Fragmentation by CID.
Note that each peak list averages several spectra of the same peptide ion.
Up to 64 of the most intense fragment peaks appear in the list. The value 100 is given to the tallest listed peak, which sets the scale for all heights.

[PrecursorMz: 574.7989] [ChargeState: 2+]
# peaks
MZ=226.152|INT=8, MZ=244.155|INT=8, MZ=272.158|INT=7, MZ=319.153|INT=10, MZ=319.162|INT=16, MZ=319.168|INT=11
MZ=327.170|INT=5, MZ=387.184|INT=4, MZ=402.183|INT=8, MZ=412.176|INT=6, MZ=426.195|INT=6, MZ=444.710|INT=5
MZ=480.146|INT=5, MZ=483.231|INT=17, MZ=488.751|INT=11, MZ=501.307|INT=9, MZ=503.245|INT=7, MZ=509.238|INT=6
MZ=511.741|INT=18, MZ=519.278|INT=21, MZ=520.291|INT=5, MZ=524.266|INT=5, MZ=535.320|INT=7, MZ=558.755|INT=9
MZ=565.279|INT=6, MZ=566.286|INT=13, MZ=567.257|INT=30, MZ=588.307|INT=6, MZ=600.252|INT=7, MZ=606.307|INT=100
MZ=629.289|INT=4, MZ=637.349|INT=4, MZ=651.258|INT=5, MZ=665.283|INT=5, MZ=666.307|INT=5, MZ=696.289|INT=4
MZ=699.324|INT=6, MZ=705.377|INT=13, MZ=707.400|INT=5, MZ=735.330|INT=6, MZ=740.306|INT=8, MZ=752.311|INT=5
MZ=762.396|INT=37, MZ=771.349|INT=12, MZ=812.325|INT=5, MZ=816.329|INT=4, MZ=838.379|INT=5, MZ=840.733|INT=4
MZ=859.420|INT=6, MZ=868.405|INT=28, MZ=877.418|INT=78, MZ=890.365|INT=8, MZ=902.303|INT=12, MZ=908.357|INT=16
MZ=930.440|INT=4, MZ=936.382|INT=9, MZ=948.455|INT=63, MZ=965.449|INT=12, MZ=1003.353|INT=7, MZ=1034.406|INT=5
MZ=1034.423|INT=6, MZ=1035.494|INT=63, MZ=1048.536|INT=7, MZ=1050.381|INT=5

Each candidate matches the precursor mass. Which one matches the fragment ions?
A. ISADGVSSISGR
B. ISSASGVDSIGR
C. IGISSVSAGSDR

ISADGVSSISGR (A).

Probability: 99%
Peaks accounted for: 606.31 is y6+, 877.42 is y9+, 1035.49 is y11+, 948.46 is y10+, 762.40 is y8+, 519.28 is y5+, 566.29 is p-NH3++, 705.38 is y7+, 319.17 is y3+, 244.16 is a3+, 272.16 is b3+, 859.42 is y9-H2O+, 509.24 is y11-H2O++, 588.31 is y6-H2O+, 426.20 is b5-H2O+, 699.32 is b8-H2O+, 387.18 is b4+, 930.44 is y10-H2O+